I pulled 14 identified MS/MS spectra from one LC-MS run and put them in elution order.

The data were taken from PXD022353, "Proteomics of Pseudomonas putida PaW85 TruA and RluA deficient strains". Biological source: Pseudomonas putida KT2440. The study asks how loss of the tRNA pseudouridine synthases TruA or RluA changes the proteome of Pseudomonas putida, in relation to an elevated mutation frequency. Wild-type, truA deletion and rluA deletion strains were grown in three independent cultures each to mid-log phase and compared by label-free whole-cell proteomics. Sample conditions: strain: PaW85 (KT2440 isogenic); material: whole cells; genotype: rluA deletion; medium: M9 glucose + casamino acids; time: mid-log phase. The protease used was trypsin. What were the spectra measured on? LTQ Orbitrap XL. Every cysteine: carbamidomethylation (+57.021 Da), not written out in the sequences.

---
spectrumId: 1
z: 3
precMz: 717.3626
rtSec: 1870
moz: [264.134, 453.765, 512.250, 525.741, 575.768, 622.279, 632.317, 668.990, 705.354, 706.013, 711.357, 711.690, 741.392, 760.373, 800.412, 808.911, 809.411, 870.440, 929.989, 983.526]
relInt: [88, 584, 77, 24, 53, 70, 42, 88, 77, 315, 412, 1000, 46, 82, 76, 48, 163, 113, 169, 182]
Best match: QYKNPHNGEVIETKGGNHK - 90%
PTMs: none; Theoretical neutral mass: 2149.0665 Da; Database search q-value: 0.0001
Assignments: 264.134 [a2] | 512.250 [y5] | 525.741 [b9-H2O 2+] | 575.768 [b10-NH3 2+] | 632.317 [b11-NH3 2+] | 705.354 [b12 2+] | 711.357 [parent-H2O 3+] | 711.690 [parent-NH3 3+] | 741.392 [y7] | 760.373 [y14 2+] | 800.412 [y15-NH3 2+] | 808.911 [y15 2+] | 870.440 [y8] | 929.989 [y17 2+] | 983.526 [y9]

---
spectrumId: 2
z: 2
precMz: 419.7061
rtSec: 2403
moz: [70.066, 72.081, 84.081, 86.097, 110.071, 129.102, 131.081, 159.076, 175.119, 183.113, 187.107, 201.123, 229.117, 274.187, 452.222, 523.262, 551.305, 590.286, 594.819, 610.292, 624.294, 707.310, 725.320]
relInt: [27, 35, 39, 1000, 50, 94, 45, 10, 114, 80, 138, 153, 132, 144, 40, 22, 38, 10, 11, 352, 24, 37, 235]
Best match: LDSANYR - 99%
PTMs: none; Theoretical neutral mass: 837.3981 Da; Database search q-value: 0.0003
Assignments: 86.097 [immonium L/I] | 131.081 [SA-CO internal] | 159.076 [SA internal] | 175.119 [y1] | 201.123 [a2] | 229.117 [b2] | 452.222 [y3] | 523.262 [y4] | 610.292 [y5] | 707.310 [y6-H2O] | 725.320 [y6]

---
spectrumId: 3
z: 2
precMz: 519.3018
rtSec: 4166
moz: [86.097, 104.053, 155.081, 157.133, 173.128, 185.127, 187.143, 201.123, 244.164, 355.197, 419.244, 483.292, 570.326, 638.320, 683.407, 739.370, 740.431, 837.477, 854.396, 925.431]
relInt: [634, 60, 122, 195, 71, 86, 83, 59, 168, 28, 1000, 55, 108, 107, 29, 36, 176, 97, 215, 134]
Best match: LSPGISPAAPK - 99%
PTMs: none; Theoretical neutral mass: 1036.5917 Da; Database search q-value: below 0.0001
Assignments: 86.097 [immonium L/I] | 155.081 [PG internal] | 173.128 [a2] | 201.123 [b2] | 244.164 [y2] | 355.197 [b4] | 419.244 [y9 2+] | 483.292 [y5] | 570.326 [y6] | 683.407 [y7] | 740.431 [y8] | 837.477 [y9]

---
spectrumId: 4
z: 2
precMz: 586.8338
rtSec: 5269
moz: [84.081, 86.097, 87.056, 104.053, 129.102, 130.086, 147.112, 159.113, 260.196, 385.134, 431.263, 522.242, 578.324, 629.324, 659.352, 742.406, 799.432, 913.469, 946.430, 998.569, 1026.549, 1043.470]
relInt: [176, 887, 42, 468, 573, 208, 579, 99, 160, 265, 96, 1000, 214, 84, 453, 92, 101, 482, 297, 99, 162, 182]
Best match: RTEEILGNLK - 99%
PTMs: none; Theoretical neutral mass: 1171.6561 Da; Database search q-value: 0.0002
Assignments: 84.081 [immonium K-NH3] | 86.097 [immonium L/I] | 87.056 [immonium N] | 129.102 [y1-H2O] | 130.086 [y1-NH3] | 147.112 [y1] | 260.196 [y2] | 431.263 [y4] | 578.324 [parent-NH3 2+] | 629.324 [b5] | 742.406 [b6] | 799.432 [b7] | 913.469 [b8] | 1026.549 [b9]

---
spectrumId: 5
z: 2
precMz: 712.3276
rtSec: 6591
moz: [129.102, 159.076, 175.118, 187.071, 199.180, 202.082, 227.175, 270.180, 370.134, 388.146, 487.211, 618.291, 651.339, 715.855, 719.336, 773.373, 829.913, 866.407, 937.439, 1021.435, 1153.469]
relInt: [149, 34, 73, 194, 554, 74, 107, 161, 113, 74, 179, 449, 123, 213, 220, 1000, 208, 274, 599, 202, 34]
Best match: DASNVAFTPMADGK - 90%
PTMs: none; Theoretical neutral mass: 1422.6449 Da; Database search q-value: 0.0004
Assignments: 129.102 [y1-H2O] | 159.076 [a2] | 187.071 [b2] | 202.082 [SN internal] | 370.134 [b4-H2O] | 388.146 [b4] | 487.211 [b5] | 618.291 [y6] | 719.336 [y7] | 866.407 [y8] | 937.439 [y9]

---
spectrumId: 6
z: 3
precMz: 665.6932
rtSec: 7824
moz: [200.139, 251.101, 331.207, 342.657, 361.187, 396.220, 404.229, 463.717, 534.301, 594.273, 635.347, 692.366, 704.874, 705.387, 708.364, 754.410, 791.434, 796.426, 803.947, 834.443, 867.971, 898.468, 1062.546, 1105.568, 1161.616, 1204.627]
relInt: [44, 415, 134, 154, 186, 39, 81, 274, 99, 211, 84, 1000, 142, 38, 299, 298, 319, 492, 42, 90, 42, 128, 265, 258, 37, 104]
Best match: AKGFPVAYVGDVVGTGSSRK - 90%
PTMs: none; Theoretical neutral mass: 1994.0585 Da; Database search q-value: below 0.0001
Assignments: 200.139 [b2] | 396.220 [y8 2+] | 404.229 [b4] | 534.301 [y5] | 635.347 [y6] | 692.366 [y7] | 791.434 [y8] | 796.426 [y16 2+] | 834.443 [b8] | 898.468 [y18 2+] | 1062.546 [y11] | 1105.568 [b11] | 1161.616 [y12] | 1204.627 [b12]

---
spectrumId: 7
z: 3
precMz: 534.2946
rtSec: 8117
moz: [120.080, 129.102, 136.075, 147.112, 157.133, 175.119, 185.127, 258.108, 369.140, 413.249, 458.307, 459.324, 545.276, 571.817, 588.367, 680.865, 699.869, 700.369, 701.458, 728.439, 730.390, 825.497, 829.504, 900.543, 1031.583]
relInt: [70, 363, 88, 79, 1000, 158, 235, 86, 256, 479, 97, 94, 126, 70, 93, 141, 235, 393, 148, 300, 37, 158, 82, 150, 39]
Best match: ALQEQMAQLEALKK - 99%
PTMs: none; Theoretical neutral mass: 1599.8654 Da; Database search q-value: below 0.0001
Assignments: 129.102 [y1-H2O] | 147.112 [y1] | 157.133 [a2] | 185.127 [b2] | 258.108 [QE internal] | 459.324 [y4] | 571.817 [y10-NH3 2+] | 588.367 [y5] | 699.869 [y12-H2O 2+] | 700.369 [y12-NH3 2+] | 701.458 [y6] | 829.504 [y7] | 900.543 [y8] | 1031.583 [y9]

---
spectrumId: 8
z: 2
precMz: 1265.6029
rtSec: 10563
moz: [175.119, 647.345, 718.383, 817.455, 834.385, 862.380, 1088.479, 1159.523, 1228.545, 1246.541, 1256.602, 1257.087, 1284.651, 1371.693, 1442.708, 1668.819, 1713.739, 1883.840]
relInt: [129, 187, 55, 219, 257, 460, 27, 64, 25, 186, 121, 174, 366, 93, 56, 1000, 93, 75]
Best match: SAFSFQGHPEASPGPTDVAPLFDR - 90%
PTMs: none; Theoretical neutral mass: 2529.1925 Da; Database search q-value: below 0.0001
Assignments: 175.119 [y1] | 647.345 [y5] | 718.383 [y6] | 817.455 [y7] | 834.385 [a8] | 862.380 [b8] | 1088.479 [b10] | 1159.523 [b11] | 1228.545 [b12-H2O] | 1246.541 [b12] | 1256.602 [parent-H2O 2+] | 1257.087 [parent-NH3 2+] | 1284.651 [y12] | 1371.693 [y13] | 1442.708 [y14] | 1668.819 [y16] | 1713.739 [b17] | 1883.840 [b19]

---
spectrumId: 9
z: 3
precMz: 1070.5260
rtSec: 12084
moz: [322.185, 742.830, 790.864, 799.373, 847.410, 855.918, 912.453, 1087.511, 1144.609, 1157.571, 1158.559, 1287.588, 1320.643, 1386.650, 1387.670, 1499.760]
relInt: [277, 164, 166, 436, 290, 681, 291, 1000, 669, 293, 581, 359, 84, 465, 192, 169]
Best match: QWGDRHTGVGFDQLLIVEAPNNPEVDFR - 90%
PTMs: none; Theoretical neutral mass: 3208.5690 Da; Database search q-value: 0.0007
Assignments: 322.185 [y2] | 742.830 [b13 2+] | 790.864 [b14-NH3 2+] | 799.373 [b14 2+] | 847.410 [b15-NH3 2+] | 855.918 [b15 2+] | 912.453 [b16 2+] | 1087.511 [y9] | 1158.559 [y10] | 1287.588 [y11] | 1386.650 [y12] | 1499.760 [y13]

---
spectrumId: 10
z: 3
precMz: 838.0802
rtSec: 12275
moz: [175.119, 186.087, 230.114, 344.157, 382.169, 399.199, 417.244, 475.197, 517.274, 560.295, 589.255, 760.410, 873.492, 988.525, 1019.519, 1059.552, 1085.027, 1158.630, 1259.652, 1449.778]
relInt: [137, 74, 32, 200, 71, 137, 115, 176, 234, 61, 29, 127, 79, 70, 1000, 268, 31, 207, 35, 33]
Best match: SAANMPAGFTDYKVADISLAAWGR - 90%
PTMs: none; Theoretical neutral mass: 2511.2216 Da; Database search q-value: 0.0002
Assignments: 175.119 [y1] | 186.087 [AN internal] | 230.114 [b3] | 344.157 [b4] | 475.197 [b5] | 560.295 [y5] | 760.410 [y7] | 873.492 [y8] | 988.525 [y9] | 1019.519 [y19 2+] | 1059.552 [y10] | 1085.027 [y20 2+] | 1158.630 [y11] | 1449.778 [y13]

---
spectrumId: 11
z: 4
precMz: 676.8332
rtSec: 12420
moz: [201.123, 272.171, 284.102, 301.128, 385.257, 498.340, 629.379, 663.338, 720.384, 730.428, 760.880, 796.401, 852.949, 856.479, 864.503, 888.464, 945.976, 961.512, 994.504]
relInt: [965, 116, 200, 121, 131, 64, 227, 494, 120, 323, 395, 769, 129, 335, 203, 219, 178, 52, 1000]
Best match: DIWNSTPDALASTAHYLQSSGWKR - 90%
PTMs: none; Theoretical neutral mass: 2703.3041 Da; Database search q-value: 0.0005
Assignments: 201.123 [a2] | 301.128 [WN internal] | 663.338 [y18 3+] | 720.384 [y6] | 760.880 [y13 2+] | 796.401 [y14 2+] | 852.949 [y15 2+] | 888.464 [y16 2+] | 945.976 [y17 2+] | 961.512 [y8] | 994.504 [y18 2+]

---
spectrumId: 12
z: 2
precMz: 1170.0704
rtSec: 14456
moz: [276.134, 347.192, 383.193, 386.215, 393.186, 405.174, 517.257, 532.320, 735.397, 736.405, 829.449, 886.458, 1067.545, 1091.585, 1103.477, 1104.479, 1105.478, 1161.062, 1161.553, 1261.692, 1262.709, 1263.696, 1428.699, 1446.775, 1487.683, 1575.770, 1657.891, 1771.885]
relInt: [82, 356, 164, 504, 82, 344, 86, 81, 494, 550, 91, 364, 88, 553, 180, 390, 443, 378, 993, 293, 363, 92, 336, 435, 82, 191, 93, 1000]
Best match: QFEYPVFFDVTHALQMPGGR - 90%
PTMs: none; Theoretical neutral mass: 2338.1205 Da; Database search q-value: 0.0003
Assignments: 276.134 [b2] | 386.215 [y4] | 405.174 [b3] | 517.257 [y5] | 829.449 [y8] | 886.458 [y16 2+] | 1067.545 [y10] | 1161.062 [parent-H2O 2+] | 1161.553 [parent-NH3 2+] | 1428.699 [y13] | 1575.770 [y14] | 1771.885 [y16]

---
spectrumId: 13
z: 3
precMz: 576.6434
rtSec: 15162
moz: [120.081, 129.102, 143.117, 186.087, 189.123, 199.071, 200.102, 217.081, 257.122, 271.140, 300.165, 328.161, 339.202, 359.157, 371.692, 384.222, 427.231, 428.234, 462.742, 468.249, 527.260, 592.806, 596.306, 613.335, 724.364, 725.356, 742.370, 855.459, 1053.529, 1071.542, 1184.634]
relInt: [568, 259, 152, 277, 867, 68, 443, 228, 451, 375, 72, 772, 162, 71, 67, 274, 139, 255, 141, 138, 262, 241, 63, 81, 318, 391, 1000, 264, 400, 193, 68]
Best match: QAAITQEISEIVGGAAAV - 99%
PTMs: none; Theoretical neutral mass: 1726.9101 Da; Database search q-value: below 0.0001
Assignments: 186.087 [GGA internal] | 189.123 [y2] | 199.071 [SE-H2O internal] | 200.102 [b2] | 217.081 [SE internal] | 257.122 [GGAA internal] | 271.140 [b3] | 359.157 [TQE internal] | 384.222 [b4] | 468.249 [b5-NH3] | 596.306 [b6-NH3] | 613.335 [b6] | 724.364 [b7-H2O] | 725.356 [b7-NH3] | 742.370 [b7] | 855.459 [b8] | 1053.529 [b10-H2O] | 1071.542 [b10] | 1184.634 [b11]

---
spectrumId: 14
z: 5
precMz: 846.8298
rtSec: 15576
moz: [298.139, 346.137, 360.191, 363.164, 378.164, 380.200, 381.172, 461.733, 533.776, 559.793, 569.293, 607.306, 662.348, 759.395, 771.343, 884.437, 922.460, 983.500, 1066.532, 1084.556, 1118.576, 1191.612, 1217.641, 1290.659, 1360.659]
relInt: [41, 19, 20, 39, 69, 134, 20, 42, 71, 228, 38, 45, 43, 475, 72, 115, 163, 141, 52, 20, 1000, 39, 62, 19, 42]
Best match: QLADEVDLVTFEFESVPAETVAFLSQFVPVYPSAESLR - 90%
PTMs: none; Theoretical neutral mass: 4229.1096 Da; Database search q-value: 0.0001
Assignments: 298.139 [PAE internal] | 360.191 [PVY internal] | 363.164 [SQF internal] | 378.164 [TFE internal] | 380.200 [y7 2+] | 461.733 [y8 2+] | 559.793 [y10 2+] | 569.293 [PAETVA internal] | 662.348 [y6] | 759.395 [y7] | 771.343 [b7] | 884.437 [b8] | 922.460 [y8] | 983.500 [b9] | 1066.532 [b10-H2O] | 1084.556 [b10] | 1118.576 [y10] | 1217.641 [y11] | 1360.659 [b12]